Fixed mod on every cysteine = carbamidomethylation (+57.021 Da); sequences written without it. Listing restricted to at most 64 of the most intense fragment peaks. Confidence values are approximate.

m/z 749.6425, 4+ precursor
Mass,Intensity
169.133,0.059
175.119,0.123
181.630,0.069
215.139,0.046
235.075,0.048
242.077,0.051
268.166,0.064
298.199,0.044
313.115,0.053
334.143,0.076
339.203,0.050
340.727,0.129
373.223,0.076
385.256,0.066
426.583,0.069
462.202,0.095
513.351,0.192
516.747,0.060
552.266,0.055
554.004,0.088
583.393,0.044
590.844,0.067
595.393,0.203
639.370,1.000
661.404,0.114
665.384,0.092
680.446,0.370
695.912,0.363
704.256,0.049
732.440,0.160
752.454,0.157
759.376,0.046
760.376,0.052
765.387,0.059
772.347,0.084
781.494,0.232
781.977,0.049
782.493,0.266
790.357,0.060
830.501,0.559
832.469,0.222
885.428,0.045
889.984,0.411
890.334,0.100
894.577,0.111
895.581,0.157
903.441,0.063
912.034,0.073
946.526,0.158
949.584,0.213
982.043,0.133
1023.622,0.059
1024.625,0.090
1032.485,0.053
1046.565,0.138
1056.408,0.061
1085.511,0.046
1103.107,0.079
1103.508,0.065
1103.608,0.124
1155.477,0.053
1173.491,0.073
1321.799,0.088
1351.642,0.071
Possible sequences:
1. MDVDQDWPSVYPVAAPFKPSAVPLPIR (0.90)
2. DGSASGTTLLEALDCILPPTRPTDKPLR as its M+1 isotope (0.10)
More than one peptide fits the precursor and some of the fragments.
Precursor mass error: +3.2 ppm
Bonds covered: 11 of 26
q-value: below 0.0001
Measured neutral mass: 2994.541 Da
Residues the ladder does not order: M1-D6, P8-V10, P16-K18, P19-V22, P23-L24, P25-I26
Identified fragments for the leading candidate: [(175.119, "y1"), (385.256, "y3"), (595.393, "y5"), (298.199, "y5++"), (949.584, "y9"), (1321.799, "y12"), (661.404, "y12++"), (732.440, "y14++"), (781.977, "y15++"), (830.501, "y16++"), (554.004, "y16+++"), (912.034, "y17++"), (704.256, "b6"), (890.334, "b7"), (1173.491, "b10"), (1056.408, "b9-H2O"), (1155.477, "b10-H2O"), (268.166, "internal PVA"), (339.203, "internal PVAA"), (373.223, "internal PFK")]
Further peaks fit a co-eluting peptide: M(+15.99)SVQPTVSLGGFEITPPVVLR [z=3] - b2 235.075, b3 334.143, b4 462.202, y5 583.393, y6 680.446, b7 759.376, y7 781.494, y8 894.577, y9 1023.622

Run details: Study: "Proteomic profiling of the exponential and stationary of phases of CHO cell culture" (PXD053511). Origin (species): Cricetulus griseus. Sample details: strain: CHO-K1GS (non-antibody producing); material: cell pellet; medium: CD FortiCHO with 4 mM L-glutamine; treatment: cycloheximide before harvest; dose: 100 µg/ml for 5 min; time: 96 h (exponential phase). Digested with trypsin. Spectra were recorded on Orbitrap Eclipse using HCD fragmentation.